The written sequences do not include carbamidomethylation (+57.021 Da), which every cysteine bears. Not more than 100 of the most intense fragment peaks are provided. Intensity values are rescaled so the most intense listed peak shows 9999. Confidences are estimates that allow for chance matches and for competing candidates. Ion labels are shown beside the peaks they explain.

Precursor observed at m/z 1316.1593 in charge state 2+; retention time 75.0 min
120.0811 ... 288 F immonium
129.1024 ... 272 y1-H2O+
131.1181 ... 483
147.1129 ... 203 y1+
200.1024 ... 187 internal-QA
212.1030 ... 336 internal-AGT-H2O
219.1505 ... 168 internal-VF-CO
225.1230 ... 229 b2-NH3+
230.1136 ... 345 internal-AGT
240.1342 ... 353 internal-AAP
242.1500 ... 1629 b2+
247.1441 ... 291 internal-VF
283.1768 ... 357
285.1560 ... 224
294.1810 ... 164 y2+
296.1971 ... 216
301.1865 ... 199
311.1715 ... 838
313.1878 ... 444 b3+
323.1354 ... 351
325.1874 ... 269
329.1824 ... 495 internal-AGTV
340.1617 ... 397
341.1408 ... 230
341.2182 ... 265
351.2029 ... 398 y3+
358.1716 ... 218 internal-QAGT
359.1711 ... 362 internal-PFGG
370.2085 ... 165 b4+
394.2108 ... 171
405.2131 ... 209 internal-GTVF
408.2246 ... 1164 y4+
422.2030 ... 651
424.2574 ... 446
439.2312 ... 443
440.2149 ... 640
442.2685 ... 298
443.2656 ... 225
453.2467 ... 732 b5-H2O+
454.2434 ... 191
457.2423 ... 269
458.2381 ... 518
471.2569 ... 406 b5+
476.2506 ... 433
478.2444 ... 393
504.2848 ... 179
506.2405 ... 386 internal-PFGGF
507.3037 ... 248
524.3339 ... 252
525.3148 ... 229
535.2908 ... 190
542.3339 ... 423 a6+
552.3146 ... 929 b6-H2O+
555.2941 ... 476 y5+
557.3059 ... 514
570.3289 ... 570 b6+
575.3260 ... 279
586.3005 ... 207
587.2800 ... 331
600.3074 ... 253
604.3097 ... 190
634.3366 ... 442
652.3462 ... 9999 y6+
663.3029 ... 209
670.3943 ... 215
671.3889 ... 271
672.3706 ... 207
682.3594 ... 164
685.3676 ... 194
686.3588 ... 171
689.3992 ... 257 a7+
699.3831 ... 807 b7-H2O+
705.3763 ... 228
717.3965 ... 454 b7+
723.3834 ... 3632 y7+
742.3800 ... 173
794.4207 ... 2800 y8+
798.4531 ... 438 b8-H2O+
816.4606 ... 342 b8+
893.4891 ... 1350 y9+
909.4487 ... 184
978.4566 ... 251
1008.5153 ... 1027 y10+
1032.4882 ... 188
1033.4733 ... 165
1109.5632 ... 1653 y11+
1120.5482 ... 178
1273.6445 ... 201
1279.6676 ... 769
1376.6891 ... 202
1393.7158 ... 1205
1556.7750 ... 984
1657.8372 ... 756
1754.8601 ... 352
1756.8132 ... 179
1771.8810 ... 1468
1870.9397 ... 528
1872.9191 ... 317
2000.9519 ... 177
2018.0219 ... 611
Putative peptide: LQAGTVFVNTYNK(mal)TDVAAPFGGFK
P(correct): 99%
Mods: malonylation on K13
Formula: C121H179N29O37
Calculated monoisotopic mass: 2630.3017 Da
Bonds covered: 18 of 23
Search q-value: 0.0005
From protein: Cytosolic 10-formyltetrahydrofolate dehydrogenase (Aldh1l1, Q8R0Y6)
Protein positions: 853-876
Stretches of unproven order: L1-Q2, N9-K13

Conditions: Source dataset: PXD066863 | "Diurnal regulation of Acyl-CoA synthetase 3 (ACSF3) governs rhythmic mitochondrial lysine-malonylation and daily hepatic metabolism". The sample was prepared from Mus musculus. Recorded for this sample: material: liver; genotype: Acsf3 knockdown (sh-Acsf3); time: 21 hour; extract: anti-malonyl-lysine antibody enrichment; spike-in: heavy SILAC liver reference mix. Digestion was done with trypsin. These are HCD spectra acquired on Orbitrap Exploris 480.